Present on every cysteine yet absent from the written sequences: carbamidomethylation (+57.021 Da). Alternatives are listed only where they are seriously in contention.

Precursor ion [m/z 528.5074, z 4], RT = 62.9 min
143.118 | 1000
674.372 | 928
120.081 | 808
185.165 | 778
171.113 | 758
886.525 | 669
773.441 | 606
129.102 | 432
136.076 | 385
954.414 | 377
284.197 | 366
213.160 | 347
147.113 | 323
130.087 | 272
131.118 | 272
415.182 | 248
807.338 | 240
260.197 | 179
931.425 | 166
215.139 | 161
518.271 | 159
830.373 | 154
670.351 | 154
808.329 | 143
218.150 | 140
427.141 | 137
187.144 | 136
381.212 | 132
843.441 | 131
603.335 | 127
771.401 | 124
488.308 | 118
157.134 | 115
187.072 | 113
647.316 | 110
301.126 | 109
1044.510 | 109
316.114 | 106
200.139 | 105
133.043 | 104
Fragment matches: 120.081: immonium F | 129.102: y1-H2O | 130.087: y1-NH3 | 133.043: immonium C(cam) | 136.076: immonium Y | 147.113: y1 | 200.139: y2-H2O | 218.150: y2 | 381.212: y3 | 415.182: internal PTSE | 427.141: internal CEH | 518.271: y4 | 647.316: y5 | 807.338: y6 | 954.414: y7 | 1044.510: b9
First choice: LCVRPTSETLFCEHYAK
Est. probability: 0.98
Modified residues: only the fixed ones
Chemical formula: C92H143N25O28S2
Precursor mass error: +1.4 ppm
Share of listed intensity explained: 34%
Bonds covered: 8 of 16
Residues the ladder does not order: L1-T9
Apparently also in the isolation window: AVLVADEVLK (2+, m/z 528.82): 171.113: b2 | 260.197: y2 | 284.197: b3 | 488.308: y4 | 603.335: y5 | 674.372: y6 | 773.441: y7 | 886.525: y8

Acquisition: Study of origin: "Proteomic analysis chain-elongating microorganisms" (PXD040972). Digestion protease: trypsin. Fragmentation: HCD; instrument: Q Exactive.